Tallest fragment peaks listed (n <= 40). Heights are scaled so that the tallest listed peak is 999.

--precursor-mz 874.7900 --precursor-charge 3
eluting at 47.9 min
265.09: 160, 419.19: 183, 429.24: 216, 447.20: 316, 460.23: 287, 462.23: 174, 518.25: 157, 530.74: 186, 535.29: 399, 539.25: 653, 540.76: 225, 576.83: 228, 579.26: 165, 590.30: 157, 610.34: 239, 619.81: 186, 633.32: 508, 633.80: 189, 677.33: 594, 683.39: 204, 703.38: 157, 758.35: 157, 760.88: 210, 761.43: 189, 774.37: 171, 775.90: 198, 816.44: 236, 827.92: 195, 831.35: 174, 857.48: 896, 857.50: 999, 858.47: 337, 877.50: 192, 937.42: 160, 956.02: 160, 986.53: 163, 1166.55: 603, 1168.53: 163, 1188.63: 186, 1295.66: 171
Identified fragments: 857.48 (y(9)+) | 677.33 (b(6)+) | 774.37 (b(7)+ +P) | 1166.55 (b(11)+) | 535.29 (y(11)-NH3++) | 1188.63 (y(24)-NH3++) | 419.19 (int(PYTG))
Putative peptide: QTAYVNPYTGAVLGTTQPGGVMGVIK
Conf.: 60%
Other possibilities: something else 40%
Neutral mass: 2621.348 Da

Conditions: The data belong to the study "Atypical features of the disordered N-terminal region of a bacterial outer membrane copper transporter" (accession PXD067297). Taxon: Caulobacter vibrioides NA1000. The sample: strain: NA1000; medium: PYE. The digesting enzyme was trypsin. Acquisition was done on timsTOF Pro.